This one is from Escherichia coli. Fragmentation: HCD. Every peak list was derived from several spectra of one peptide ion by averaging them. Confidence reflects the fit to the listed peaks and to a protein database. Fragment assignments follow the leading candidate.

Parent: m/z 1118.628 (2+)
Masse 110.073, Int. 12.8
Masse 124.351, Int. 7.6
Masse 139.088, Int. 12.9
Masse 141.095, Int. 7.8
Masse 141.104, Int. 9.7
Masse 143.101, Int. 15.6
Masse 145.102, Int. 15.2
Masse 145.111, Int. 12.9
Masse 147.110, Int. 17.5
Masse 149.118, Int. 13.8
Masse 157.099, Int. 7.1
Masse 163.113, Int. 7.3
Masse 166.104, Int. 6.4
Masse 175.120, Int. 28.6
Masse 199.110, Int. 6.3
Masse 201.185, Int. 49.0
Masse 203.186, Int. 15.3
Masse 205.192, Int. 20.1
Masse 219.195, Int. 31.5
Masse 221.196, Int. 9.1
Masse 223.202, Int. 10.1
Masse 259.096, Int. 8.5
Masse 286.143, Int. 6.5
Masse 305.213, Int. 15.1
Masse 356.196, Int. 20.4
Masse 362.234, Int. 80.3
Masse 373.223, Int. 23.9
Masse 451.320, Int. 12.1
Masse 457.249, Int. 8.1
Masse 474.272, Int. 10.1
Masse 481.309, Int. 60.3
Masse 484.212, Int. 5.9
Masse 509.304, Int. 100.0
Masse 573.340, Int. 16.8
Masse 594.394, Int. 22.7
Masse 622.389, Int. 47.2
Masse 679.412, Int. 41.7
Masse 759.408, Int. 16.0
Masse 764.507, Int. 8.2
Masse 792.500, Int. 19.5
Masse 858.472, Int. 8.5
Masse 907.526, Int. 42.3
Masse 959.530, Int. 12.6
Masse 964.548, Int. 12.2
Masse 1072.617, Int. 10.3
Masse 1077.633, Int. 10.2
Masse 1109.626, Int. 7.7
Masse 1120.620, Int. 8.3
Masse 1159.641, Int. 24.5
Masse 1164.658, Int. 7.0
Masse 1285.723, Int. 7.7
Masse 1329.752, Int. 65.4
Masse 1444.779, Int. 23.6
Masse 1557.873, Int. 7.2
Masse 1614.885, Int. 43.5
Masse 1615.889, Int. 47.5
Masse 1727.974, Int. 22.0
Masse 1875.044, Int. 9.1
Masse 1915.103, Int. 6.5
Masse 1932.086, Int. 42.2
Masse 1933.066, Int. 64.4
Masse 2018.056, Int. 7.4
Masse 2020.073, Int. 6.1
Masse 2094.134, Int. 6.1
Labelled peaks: {"b2": 509.304, "b1": 362.234, "y13": 1329.752, "a2": 481.309, "y16 isotope": 1615.889, "b3": 622.389, "y16": 1614.885, "b6": 907.526, "b4": 679.412, "y1": 175.120, "y11": 1159.641, "y3": 373.223, "y14": 1444.779, "a3": 594.394, "y17": 1727.974, "y3-NH3": 356.196, "b5": 792.500, "y5": 573.340, "y7": 759.408, "intact tag": 305.213, "y9": 959.530, "b7": 964.548, "y10": 1072.617, "b8": 1077.633, "y4": 474.272, "y18": 1875.044, "y8": 858.472, "a5": 764.507, "y4-NH3": 457.249, "precursor-H2O++": 1109.626, "y15": 1557.873, "internal VG": 157.099, "b9": 1164.658, "internal GID": 286.143, "internal TP": 199.110}
Call: [+304.2054]-GFIGIDGISLTVGEVTPTR
P(correct): 0.99
Modifications: an iTRAQ 8-plex tag on the N-terminus
Formula: C93[13C]7H166N25[15N]O31
Bonds covered: 16 of 18
Stretches of unproven order: G13-E14, P17-T18